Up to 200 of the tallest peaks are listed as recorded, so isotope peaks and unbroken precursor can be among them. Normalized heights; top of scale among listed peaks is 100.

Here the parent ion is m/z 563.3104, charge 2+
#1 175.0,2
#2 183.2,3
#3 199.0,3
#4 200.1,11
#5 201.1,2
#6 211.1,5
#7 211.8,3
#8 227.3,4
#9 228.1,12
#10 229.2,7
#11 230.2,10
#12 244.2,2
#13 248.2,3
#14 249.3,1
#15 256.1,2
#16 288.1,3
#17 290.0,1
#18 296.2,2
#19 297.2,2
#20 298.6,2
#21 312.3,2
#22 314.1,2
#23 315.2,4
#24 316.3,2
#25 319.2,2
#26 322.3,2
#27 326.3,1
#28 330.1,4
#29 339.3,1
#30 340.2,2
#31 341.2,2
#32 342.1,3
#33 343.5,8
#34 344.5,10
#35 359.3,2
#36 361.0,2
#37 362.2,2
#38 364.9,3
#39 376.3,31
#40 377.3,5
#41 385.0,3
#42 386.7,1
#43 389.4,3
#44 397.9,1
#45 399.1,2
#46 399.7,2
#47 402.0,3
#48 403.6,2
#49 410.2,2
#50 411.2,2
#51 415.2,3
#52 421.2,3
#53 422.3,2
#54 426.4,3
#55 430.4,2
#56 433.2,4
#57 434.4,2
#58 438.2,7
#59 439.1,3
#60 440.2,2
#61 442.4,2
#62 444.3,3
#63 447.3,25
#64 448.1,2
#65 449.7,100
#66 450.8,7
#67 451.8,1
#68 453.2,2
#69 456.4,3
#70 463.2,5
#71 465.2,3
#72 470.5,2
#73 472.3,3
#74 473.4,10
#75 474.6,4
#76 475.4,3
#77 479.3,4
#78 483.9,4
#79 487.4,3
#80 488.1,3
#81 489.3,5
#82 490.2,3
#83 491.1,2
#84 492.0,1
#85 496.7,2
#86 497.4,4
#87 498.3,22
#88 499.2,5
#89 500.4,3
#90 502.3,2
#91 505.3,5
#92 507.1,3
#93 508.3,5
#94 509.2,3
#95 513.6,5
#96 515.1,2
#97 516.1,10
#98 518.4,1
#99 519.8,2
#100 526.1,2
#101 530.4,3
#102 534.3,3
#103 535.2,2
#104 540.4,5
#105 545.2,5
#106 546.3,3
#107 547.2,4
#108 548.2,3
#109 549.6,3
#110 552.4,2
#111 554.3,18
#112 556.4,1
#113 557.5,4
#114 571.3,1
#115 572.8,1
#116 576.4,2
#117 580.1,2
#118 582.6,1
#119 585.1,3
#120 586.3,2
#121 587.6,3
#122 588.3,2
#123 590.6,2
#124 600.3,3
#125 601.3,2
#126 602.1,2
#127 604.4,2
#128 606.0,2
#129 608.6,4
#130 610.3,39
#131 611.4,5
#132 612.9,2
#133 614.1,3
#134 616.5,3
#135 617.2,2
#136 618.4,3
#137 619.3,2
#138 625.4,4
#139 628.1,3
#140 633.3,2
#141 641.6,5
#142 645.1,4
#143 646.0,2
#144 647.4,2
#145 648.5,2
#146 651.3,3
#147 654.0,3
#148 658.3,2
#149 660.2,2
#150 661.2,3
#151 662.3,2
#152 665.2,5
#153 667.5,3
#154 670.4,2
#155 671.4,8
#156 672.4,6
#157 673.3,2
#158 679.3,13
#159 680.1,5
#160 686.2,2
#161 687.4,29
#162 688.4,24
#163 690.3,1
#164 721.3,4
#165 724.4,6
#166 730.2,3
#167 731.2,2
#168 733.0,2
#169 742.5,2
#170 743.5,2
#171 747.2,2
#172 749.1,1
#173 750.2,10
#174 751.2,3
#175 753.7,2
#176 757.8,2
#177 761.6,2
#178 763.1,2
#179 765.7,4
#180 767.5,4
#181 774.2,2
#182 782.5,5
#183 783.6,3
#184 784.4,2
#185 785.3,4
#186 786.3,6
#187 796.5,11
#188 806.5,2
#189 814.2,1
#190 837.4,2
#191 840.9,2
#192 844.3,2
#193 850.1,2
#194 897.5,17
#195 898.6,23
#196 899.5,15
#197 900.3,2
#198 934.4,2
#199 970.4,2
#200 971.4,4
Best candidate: DLTWYAK(tmt)
Est. probability: 95%
Modified residues: a TMT 6/10/11-plex tag on K7
Molecular formula: C51[13C]4H81N10[15N]O14
Explained intensity: 33%
Backbone bonds with an ion: 5 of 6
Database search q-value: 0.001
Source protein: Multiple myeloma tumor-associated protein 2 (MMTAG2, Q9BU76)
Organism: Homo sapiens
Order taken from the database: D1-L2
Interpreted peaks: 211.1 b2-H2O, 330.1 b3, 376.3 y1, 377.3 y1+i, 447.3 y2, 448.1 y2+i, 449.7 y5^2, 498.3 b4-H2O, 499.2 b4-H2O+i, 554.3 p-H2O^2, 610.3 y3, 611.4 y3+i, 679.3 b5, 750.2 b6, 751.2 b6+i, 796.5 y4, 897.5 y5

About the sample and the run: The sample under study is from Homo sapiens. Biotin labelling of BioID2-DPR expressing HEK293T cells, streptavidin bead pull-down, on-bead trypsin digestion, C18 desalting, TMT labelling; 50 cm EASY-spray column, Orbitrap Fusion Lumos, MultiNotch MS3. Recorded for this sample: strain: HEK293T; material: cells; extract: streptavidin pull-down of biotinylated proteins; mixed conditions: BioID2 alone, BioID2-polyGP, -polyGA, -polyPA, -polyGR, -polyPR, pools. Proteins were digested with trypsin. Data were collected with CID fragmentation on Orbitrap Fusion Lumos. The fragment scans are low resolution (about ±0.5 m/z).